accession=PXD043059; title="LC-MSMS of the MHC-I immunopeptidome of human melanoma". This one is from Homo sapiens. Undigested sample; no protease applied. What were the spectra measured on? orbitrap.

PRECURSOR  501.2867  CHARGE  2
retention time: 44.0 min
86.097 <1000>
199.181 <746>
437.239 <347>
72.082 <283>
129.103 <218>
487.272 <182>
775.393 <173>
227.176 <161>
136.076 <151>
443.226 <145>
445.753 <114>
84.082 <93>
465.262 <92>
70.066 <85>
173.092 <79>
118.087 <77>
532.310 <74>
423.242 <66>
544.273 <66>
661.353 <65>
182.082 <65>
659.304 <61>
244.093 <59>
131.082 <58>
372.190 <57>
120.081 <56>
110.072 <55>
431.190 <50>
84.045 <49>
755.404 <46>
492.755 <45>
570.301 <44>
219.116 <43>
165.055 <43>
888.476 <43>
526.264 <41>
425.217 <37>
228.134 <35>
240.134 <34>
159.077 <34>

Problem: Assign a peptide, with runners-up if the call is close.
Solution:
1. LLNEKATNV, 0.99

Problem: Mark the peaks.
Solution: 86.097 -> imm L/I | 199.181 -> a2 | 72.082 -> imm V | 775.393 -> y7 | 227.176 -> b2 | 443.226 -> int(NEKA) | 84.082 -> imm K-NH3 | 173.092 -> int(AT) | 118.087 -> y1 | 532.310 -> y5 | 661.353 -> y6 | 244.093 -> int(NE) | 372.190 -> int(NEK) | 84.045 -> imm E-H2O | 888.476 -> y8 | 228.134 -> int(LN)

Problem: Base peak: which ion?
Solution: m/z 86.097 represents imm L/I, namely the immonium ion of leucine or isoleucine.